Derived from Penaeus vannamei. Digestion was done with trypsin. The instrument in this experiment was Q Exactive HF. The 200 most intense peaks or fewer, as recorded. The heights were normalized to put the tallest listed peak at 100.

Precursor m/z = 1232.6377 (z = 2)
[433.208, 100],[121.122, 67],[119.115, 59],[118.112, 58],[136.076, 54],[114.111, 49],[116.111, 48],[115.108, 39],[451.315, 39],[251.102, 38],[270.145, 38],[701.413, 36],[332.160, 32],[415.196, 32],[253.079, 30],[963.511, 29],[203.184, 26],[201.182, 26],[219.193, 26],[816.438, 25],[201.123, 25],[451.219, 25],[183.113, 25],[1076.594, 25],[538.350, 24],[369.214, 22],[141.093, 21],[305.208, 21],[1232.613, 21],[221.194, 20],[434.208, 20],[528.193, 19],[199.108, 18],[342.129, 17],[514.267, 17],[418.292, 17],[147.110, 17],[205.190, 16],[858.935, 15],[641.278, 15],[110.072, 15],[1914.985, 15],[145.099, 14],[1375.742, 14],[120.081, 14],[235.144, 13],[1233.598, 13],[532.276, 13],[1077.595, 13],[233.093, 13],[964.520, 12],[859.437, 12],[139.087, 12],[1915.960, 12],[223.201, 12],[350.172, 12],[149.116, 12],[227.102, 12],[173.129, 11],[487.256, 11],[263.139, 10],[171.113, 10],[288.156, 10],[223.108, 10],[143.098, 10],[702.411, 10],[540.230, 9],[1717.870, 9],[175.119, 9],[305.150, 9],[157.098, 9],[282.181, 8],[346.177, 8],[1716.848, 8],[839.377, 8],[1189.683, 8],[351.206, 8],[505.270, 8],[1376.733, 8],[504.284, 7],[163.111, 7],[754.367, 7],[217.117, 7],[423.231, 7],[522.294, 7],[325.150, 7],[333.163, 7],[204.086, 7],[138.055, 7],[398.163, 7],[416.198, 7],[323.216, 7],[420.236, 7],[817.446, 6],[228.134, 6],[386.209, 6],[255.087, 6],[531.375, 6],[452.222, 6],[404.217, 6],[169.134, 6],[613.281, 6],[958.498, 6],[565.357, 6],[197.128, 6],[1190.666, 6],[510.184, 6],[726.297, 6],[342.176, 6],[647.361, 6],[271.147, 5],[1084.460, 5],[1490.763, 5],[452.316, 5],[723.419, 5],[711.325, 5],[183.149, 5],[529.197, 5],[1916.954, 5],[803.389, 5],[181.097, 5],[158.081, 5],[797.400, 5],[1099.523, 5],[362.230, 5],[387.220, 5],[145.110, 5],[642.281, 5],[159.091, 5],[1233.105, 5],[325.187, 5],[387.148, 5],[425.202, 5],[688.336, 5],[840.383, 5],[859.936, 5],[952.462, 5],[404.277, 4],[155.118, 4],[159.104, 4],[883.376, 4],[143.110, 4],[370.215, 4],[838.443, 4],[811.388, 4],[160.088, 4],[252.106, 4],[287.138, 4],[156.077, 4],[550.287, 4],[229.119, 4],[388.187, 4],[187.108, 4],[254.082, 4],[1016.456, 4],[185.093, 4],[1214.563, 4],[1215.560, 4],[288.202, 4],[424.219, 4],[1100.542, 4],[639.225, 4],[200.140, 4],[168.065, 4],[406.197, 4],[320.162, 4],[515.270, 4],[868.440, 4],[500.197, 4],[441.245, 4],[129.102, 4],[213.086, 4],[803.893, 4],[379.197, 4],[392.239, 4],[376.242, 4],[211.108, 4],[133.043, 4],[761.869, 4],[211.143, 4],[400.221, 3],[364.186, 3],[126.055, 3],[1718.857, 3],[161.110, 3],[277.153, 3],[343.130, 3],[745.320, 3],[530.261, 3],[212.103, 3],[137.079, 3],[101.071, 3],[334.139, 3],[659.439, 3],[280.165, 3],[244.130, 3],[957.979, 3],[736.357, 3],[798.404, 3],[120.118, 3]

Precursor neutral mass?
First m/z − 1.00728, then × 2: 2463.261 Da.

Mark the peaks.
{"451.32": "y1 +K(+304.21)", "538.35": "y2 +S", "701.41": "y3 +Y", "816.44": "y4 +D", "963.51": "y5 +F", "1076.59": "y6 +L", "1189.68": "y7 +I", "1375.74": "y9 +GE", "1490.76": "y10 +D", "1716.85": "y12 +PE", "858.94": "y12 2+", "1914.99": "y14 +PT", "957.98": "y14 2+", "251.10": "b2 +YS", "350.17": "b3 +V", "451.22": "b4 +T", "550.29": "b5 +V", "233.09": "b2-H2O", "332.16": "b3-H2O", "433.21": "b4-H2O", "532.28": "b5-H2O", "223.11": "a2", "522.29": "a5", "270.15": "internal SVT-H2O", "288.16": "internal SVT", "342.13": "internal PED", "425.20": "internal PTPE", "528.19": "internal PEDGE", "540.23": "internal PTPED", "641.28": "internal PEDGEI", "136.08": "imm Y", "114.11": "reporter ion", "115.11": "reporter ion", "116.11": "reporter ion", "118.11": "reporter ion", "119.12": "reporter ion", "120.12": "reporter ion", "121.12": "reporter ion", "137.08": "imm Y M+1", "252.11": "b2 M+1", "271.15": "internal SVT-H2O M+1", "333.16": "b3-H2O M+1", "343.13": "internal PED M+1", "434.21": "b4-H2O M+1", "452.22": "b4 M+1", "452.32": "y1 M+1", "529.20": "internal PEDGE M+1", "642.28": "internal PEDGEI M+1", "702.41": "y3 M+1", "817.45": "y4 M+1", "859.44": "y12 2+ M+1", "859.94": "y12 2+ M+2", "964.52": "y5 M+1", "1077.60": "y6 M+1", "1376.73": "y9 M+1"}

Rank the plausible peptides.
{"YSVTVPTPEDGEILFDYSK(+304.21)": 0.90}

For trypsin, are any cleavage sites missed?
Zero missed sites.

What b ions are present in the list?
b2, b3, b4 and b5.